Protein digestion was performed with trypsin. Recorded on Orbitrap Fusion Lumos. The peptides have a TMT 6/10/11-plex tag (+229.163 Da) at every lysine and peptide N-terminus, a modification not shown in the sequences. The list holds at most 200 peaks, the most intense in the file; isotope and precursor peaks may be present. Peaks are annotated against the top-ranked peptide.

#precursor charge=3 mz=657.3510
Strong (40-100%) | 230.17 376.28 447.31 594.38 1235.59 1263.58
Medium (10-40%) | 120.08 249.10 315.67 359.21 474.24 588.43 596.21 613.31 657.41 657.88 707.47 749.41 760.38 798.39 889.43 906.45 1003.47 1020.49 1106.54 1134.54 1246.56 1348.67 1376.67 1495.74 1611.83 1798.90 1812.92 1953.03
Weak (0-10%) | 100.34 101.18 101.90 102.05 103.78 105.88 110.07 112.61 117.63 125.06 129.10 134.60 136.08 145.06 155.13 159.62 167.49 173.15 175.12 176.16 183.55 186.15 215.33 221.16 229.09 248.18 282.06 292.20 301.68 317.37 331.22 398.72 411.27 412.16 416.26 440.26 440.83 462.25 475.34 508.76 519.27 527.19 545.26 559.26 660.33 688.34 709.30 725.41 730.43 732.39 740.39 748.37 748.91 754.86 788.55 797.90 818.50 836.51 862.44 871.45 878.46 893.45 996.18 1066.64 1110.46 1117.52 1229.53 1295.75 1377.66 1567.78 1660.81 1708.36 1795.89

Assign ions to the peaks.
[(376.28, "y1"), (447.31, "y2"), (594.38, "y3"), (707.47, "y4"), (836.51, "y5"), (748.91, "y10^2"), (1611.83, "y11"), (359.21, "b1"), (474.24, "b2"), (315.67, "b3^2"), (906.45, "b5"), (1020.49, "b6"), (1134.54, "b7"), (1263.58, "b8"), (1376.67, "b9"), (797.90, "b11^2"), (818.50, "y5-H2O"), (740.39, "y10-NH3^2"), (613.31, "b3-NH3"), (760.38, "b4-NH3"), (889.43, "b5-NH3"), (1003.47, "b6-NH3"), (1117.52, "b7-NH3"), (559.26, "b7-NH3^2"), (1246.56, "b8-NH3"), (331.22, "a1"), (878.46, "a5"), (1106.54, "a7"), (1235.59, "a8"), (1348.67, "a9"), (229.09, "int NN"), (102.05, "imm(E)"), (120.08, "imm(F)"), (230.17, "cleaved tag"), (1377.66, "b9 isotope")]

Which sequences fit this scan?
EDRFENNELFAK, probability 0.99

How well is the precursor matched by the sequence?
The calculated m/z equals 657.3510; accordingly, the error equals 0.0 ppm.